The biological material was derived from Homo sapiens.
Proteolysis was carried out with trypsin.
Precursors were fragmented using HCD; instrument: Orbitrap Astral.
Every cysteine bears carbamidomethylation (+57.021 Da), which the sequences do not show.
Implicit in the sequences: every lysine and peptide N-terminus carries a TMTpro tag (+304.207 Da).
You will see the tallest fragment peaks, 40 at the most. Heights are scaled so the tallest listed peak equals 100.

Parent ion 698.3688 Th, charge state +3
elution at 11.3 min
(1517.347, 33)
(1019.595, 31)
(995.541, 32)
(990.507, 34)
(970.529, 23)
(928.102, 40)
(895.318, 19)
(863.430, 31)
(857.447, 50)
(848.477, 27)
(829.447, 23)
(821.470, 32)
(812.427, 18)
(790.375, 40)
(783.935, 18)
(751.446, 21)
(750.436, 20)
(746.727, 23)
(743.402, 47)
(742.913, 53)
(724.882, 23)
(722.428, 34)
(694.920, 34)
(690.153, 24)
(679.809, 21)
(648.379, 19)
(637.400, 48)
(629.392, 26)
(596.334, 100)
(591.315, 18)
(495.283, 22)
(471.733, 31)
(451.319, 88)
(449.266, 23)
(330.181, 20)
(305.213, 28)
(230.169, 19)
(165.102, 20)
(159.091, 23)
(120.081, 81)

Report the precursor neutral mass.
The neutral mass is 2092.085 Da, from (m/z − 1.00728) × 3.

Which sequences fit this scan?
SGFFNLQEDNWK, probability 99%

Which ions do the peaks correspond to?
451.319 → y1
637.400 → y2
751.446 → y3
449.266 → b2
596.334 → b3
743.402 → b4
857.447 → b5
970.529 → b6
829.447 → a5
120.081 → imm(F)
159.091 → imm(W)
305.213 → cleaved tag

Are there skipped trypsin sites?
None were missed.

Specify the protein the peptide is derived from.
Laminin subunit alpha-2 (LAMA2, P24043), residues 502 to 513.

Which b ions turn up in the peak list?
b2, b3, b4, b5 and b6.